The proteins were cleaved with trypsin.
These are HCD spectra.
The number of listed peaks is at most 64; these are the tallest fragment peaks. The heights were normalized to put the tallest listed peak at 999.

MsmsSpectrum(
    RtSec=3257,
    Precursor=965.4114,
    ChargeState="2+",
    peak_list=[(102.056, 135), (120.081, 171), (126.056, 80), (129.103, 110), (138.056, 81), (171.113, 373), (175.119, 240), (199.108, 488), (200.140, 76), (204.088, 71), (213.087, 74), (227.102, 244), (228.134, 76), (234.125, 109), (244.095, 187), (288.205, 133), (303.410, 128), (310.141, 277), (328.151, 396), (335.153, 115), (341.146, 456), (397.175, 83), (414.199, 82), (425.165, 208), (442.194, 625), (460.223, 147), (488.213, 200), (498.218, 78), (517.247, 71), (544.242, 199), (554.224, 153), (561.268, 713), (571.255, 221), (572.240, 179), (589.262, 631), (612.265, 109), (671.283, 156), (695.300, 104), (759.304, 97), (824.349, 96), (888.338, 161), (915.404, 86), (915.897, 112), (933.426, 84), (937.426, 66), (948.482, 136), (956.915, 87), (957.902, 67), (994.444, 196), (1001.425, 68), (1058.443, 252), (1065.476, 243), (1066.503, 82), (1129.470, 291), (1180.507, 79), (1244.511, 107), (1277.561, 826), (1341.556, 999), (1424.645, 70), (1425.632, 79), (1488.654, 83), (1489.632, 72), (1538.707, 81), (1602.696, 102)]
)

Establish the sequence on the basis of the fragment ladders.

Converting the precursor at m/z 965.4114 (2+) to neutral mass gives 1928.808 Da.

y series (read from the C-terminus; start 19.018, water plus a proton):
y1 175.119: +156.101 = R
y2 335.153: +160.034 = C(+57.02)
y3 498.218: +163.065 = Y
y4 612.265: +114.047 = N
y5 759.304: +147.039 = M(+15.99)
y6 888.338: +129.034 = E
y7 1001.425: +113.087 = L/I
y8 1058.443: +57.018 = G
y9 1129.470: +71.027 = A
y10 1244.511: +115.041 = D
y11 1341.556: +97.045 = P
Delta mass, final y ion to intact peptide (MH+): 588.26 = a gap (residues unknown)

The b ladder begins at 1.007 (a proton) and is read from the N-terminus:
b2 199.108: +198.101 = a mass that would fit P + T
b3 328.151: +129.043 = E
b4 442.194: +114.043 = N
b5 589.262: +147.068 = F

Together the steps give <198.101>ENFPDAGLEM(ox)NYC(cam)R, with each open stretch written as its mass. L is written for L/I.

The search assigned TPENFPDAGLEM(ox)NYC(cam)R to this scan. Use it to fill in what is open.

198.101 = TP (calculated 198.100)
The whole peptide comes to 1928.803 Da, against 1928.808 measured.

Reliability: 99%
Ions assigned:
mz,ion
102.056,E immonium
120.081,F immonium
171.113,a2
175.119,y1
199.108,b2
213.087,internal PD
227.102,internal PE
244.095,internal EN
310.141,b3-H2O
328.151,b3
335.153,y2
341.146,internal PEN
414.199,a4
425.165,b4-NH3
442.194,b4
488.213,internal PENF
498.218,y3
561.268,a5
571.255,b5-H2O
572.240,b5-NH3
589.262,b5
612.265,y4
671.283,y11^2
695.300,y5-CH4SO
759.304,y5
888.338,y6
937.426,y7-CH4SO
994.444,y8-CH4SO
1001.425,y7
1058.443,y8
1065.476,y9-CH4SO
1129.470,y9
1180.507,y10-CH4SO
1244.511,y10
1277.561,y11-CH4SO
1341.556,y11
1488.654,y12
1602.696,y13